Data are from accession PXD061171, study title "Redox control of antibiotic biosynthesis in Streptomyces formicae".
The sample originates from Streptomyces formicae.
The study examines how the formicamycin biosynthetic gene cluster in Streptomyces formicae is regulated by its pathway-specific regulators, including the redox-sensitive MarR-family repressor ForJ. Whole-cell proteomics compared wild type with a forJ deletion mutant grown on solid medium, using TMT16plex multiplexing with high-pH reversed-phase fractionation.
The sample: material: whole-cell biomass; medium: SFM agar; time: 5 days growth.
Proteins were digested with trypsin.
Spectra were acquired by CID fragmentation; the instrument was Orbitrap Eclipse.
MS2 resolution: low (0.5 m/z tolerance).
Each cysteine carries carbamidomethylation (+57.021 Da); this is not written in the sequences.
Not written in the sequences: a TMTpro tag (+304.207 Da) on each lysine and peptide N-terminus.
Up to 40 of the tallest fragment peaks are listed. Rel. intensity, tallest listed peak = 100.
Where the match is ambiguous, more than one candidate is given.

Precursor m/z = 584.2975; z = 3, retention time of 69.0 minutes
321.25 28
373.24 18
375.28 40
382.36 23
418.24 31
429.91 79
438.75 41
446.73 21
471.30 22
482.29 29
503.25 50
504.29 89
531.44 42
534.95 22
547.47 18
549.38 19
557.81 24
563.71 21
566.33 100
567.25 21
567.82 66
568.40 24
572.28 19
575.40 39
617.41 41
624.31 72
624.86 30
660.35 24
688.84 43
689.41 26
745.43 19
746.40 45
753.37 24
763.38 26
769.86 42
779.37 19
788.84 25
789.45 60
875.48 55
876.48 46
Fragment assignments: 375.28 [y3] | 382.36 [b5++] | 503.25 [b7++] | 504.29 [y4] | 547.47 [b3] | 567.82 [b8++] | 617.41 [y5] | 624.31 [b9++] | 688.84 [b10++] | 745.43 [b5-H2O] | 746.40 [y6] | 753.37 [b11++] | 763.38 [b5] | 788.84 [b12++] | 875.48 [y7]
Top candidate: GANDTLEQ[+0.9840]LEEAR - 99%
Modified residues: deamidation on Q8
Calculated mass: 1749.8706 Da
Precursor mass error: +0.1 ppm
Intensity explained: 43%
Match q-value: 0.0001
Neutral mass: 1749.871 Da